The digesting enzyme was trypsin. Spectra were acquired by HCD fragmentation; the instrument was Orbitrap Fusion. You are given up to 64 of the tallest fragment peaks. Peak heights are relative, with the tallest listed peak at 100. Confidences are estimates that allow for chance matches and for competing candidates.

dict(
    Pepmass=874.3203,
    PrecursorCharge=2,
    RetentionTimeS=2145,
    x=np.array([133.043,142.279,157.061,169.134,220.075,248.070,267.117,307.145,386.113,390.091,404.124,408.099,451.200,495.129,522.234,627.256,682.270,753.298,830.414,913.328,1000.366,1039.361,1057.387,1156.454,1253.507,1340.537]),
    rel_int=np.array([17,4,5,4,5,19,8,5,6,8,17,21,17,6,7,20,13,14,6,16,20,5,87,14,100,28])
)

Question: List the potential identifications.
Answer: C(cam)SC(cam)SPVGSC(cam)AC(cam)AGSC(cam)K
Confidence: very strong
Next best: nothing close

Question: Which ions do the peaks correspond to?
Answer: a1 = 133.043, a2 = 220.075, b2 = 248.070, y2 = 307.145, b3-H2O = 390.091, b3 = 408.099, y4 = 451.200, b4 = 495.129, y5 = 522.234, y12++ = 627.256, y6 = 682.270, y7 = 753.298, y8 = 913.328, y9 = 1000.366, y10-H2O = 1039.361, y10 = 1057.387, y11 = 1156.454, y12 = 1253.507, y13 = 1340.537

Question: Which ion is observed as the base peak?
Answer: m/z 1253.507 corresponds to y12, i.e. the last 12 residues (PVGSCACAGSCK), charge 1+.